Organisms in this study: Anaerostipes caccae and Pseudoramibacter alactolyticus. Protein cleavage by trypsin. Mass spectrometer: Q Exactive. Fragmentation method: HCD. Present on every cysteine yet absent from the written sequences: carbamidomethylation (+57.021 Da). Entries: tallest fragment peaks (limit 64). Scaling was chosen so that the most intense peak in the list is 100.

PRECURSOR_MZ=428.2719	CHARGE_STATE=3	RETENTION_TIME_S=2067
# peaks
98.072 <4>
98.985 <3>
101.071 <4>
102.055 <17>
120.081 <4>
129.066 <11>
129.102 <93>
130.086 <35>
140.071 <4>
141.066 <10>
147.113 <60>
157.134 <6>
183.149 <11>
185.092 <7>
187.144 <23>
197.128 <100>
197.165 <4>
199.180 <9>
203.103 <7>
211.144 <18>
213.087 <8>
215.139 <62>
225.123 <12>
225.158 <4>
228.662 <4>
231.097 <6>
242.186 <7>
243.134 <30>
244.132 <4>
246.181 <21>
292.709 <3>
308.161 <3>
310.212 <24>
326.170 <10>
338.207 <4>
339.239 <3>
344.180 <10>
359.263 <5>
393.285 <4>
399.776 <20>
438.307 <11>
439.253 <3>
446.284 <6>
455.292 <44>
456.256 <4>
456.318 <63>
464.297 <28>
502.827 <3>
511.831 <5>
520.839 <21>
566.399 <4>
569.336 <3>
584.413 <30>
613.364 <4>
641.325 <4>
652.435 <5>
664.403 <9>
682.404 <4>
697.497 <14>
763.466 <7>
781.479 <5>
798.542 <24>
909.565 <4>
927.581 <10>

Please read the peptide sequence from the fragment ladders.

The uncharged mass of the precursor at m/z 428.2719 (3+) is 1281.794 Da.

The y ions, taken from the C-terminus, build up from water plus a proton (19.018):
y1 147.113: +128.095 = K
y2 246.181: +99.068 = V
y3 359.263: +113.082 = L/I
y4 456.318: +97.055 = P
y5 584.413: +128.095 = K
y6 697.497: +113.084 = L/I
y7 798.542: +101.045 = T
y8 927.581: +129.039 = E
Intact peptide (MH+) less the final y ion: 355.22 = an unresolved gap

From these steps alone: <355.22>ETLKPLVK. Leu and Ile weigh the same, so both are written L.

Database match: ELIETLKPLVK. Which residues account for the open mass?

ELI accounts for the 355.22 gap (calc. 355.211).
Calculated mass 1281.791 Da; observed 1281.794 Da.

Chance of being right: 99%
Annotated peaks:
  102.06 a1
  129.10 y1-H2O
  130.09 y1-NH3
  147.11 y1
  183.15 internal PL-CO
  203.10 internal ET-CO
  211.14 internal PL
  213.09 internal ET-H2O
  215.14 a2
  225.12 b2-H2O
  228.66 y4++
  231.10 internal ET
  242.19 internal LK
  243.13 b2
  246.18 y2
  292.71 y5++
  310.21 internal PLV
  326.17 internal IET-H2O
  338.21 b3-H2O
  339.24 internal LKP
  344.18 internal IET
  359.26 y3
  399.78 y7++
  438.31 y4-H2O
  455.29 y8-H2O++
  456.32 y4
  464.30 y8++
  511.83 y9-H2O++
  520.84 y9++
  584.41 y5
  697.50 y6
  798.54 y7
  927.58 y8